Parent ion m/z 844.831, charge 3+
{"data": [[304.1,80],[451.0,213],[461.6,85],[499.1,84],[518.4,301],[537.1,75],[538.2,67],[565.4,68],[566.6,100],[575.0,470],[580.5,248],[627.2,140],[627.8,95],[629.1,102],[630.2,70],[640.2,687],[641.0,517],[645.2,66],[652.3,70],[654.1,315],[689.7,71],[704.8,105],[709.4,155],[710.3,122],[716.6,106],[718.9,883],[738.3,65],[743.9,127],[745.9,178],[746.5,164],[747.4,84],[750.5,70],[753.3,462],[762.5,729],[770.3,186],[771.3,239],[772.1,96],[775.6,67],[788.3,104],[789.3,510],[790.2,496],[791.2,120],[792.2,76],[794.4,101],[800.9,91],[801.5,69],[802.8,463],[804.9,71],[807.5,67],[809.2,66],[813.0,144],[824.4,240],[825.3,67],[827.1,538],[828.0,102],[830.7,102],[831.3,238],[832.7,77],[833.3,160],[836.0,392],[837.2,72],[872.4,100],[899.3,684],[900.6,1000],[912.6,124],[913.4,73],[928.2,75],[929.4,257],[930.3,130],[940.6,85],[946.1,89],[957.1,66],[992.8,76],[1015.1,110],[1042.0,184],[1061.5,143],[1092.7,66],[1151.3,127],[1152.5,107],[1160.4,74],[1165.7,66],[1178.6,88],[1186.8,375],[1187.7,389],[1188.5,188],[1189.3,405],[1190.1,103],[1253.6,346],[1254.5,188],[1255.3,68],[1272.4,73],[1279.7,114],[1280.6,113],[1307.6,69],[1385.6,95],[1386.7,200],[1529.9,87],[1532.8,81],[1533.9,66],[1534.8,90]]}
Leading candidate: [TMTpro]-K[TMTpro]GQILMPNIGYGSNK[TMTpro] (confident)
PTMs: a TMTpro tag on the N-terminus, a TMTpro tag on K1 and a TMTpro tag on K15
Formula: C95[13C]21H193N23[15N]6O30S
Calculated monoisotopic mass: 2531.4715 Da
Matched intensity: 25%
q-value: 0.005
Source protein: Large ribosomal subunit protein eL32 (RPL32, P62910)
Residues: 50-64
Protein's organism: Homo sapiens
Neutral mass: 2531.471 Da
Stretches of unproven order: K1-G2, P7-N8
Assignments:
451.0  y1 +K[TMTpro]
565.4  y2 +N
652.3  y3 +S
872.4  y5 +YG
929.4  y6 +G
1253.6  y9 +PNI
627.2  y9^2+
794.4  b2 +[TMTpro]-K[TMTpro]G
461.6  b3^2+ +Q
518.4  b4^2+ +I
575.0  b5^2+ +L
1279.7  b6 +M
640.2  b6^2+
745.9  b8^2+ +PN
802.8  b9^2+ +I
831.3  b10^2+ +G
912.6  b11^2+ +Y
1042.0  b14^2+ +GSN
709.4  y4 or a1
930.3  y6 M+1
1254.5  y9 M+1
1280.6  b6 M+1

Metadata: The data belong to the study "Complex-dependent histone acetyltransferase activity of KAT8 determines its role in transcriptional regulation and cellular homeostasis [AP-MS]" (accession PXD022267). In terms of species, the sample is from Homo sapiens. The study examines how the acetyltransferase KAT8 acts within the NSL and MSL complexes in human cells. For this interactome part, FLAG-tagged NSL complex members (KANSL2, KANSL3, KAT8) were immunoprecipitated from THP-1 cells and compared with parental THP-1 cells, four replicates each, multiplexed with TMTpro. Digestion: trypsin. Setup: Orbitrap Fusion Lumos, CID. MS2 resolution: low (0.5 m/z tolerance).